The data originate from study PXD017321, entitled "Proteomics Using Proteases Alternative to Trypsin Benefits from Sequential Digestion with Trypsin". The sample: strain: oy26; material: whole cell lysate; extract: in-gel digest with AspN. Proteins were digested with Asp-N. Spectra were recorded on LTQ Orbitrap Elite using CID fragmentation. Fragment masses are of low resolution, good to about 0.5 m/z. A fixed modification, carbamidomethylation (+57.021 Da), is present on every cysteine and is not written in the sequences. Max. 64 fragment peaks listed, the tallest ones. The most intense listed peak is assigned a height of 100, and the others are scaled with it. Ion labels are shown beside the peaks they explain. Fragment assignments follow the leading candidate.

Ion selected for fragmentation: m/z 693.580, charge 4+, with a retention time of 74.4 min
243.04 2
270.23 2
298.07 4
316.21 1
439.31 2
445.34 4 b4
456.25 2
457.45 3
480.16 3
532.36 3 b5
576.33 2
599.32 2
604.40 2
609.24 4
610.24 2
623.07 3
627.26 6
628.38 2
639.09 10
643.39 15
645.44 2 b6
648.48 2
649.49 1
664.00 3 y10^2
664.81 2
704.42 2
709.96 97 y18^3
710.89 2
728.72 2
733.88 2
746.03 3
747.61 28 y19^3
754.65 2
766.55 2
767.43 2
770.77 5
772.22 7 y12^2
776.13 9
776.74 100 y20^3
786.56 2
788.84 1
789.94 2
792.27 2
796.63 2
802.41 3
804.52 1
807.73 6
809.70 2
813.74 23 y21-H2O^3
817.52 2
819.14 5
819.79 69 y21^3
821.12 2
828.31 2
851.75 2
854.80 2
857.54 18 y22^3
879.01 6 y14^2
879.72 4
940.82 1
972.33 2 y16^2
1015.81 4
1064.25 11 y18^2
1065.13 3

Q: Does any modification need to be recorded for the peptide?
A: None.

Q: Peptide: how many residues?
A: 24 amino acid residues.

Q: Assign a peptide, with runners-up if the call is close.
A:
#1 DSLESLPSSVTISEETCKPRGCRY (almost certain, 99%)

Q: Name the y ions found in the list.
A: y10, y12, y14, y16, y18, y19, y20, y21 and y22.

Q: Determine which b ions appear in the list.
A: b4, b5 and b6.